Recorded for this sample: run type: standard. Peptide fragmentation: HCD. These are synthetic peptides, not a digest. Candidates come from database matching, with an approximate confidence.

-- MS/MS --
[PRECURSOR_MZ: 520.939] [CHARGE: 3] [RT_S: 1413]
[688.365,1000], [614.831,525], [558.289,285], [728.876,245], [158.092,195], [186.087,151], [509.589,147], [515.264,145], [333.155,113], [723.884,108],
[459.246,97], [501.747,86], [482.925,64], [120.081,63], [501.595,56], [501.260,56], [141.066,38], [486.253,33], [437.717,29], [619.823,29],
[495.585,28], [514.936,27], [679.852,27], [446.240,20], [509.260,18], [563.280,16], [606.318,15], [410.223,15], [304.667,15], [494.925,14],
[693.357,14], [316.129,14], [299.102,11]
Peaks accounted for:
| m/z | ion |
|---|---|
| 688.365 | y10++ |
| 614.831 | y9++ |
| 558.289 | y8++ |
| 158.092 | a2 |
| 186.087 | b2 |
| 515.264 | parent-NH3+++ |
| 333.155 | b3 |
| 723.884 | y11++ |
| 459.246 | y10+++ |
| 501.747 | y7++ |
| 482.925 | y11+++ |
| 120.081 | imm(F) |
| 437.717 | y6++ |
| 514.936 | parent-H2O+++ |
| 679.852 | y10-NH3++ |
| 446.240 | b4 |
| 606.318 | y9-NH3++ |
| 410.223 | y9+++ |
| 304.667 | y4++ |
| 316.129 | b3-NH3 |
Match: NAFLIQHENRYR
Est. probability: 99%
PTMs: none; Cleavages seen: 7 of 11; Observed mass: 1559.795 Da; Residues whose order the peaks leave open: H7-E8, N9-R12